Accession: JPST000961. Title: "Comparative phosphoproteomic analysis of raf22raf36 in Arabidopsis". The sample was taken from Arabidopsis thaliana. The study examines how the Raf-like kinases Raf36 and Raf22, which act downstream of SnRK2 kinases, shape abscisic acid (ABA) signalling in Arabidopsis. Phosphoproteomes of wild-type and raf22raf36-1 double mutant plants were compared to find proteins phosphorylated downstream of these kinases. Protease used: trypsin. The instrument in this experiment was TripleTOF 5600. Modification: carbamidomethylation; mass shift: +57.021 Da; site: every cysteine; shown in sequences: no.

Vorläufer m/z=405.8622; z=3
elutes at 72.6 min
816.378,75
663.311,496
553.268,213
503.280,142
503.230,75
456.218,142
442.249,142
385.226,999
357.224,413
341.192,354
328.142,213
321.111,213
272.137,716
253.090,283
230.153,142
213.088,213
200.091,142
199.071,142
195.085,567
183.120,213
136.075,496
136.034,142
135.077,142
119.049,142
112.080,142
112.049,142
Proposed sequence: RDLYDPDHGK
Estimated probability: 0.99
Modified residues: none
Elemental formula: C52H78N16O18
Calculated mass: 1214.5680 Da
Precursor error: -2.7 ppm
Bond coverage: 5 of 9
Order taken from the database: R1-D2, Y4-D5, H8-K10
What each peak is: y3 at 341.192; y4 at 456.218; y5 at 553.268; b2 at 272.137; b3 at 385.226; b5 at 663.311; a3 at 357.224; internal DP at 213.088; immonium Y at 136.075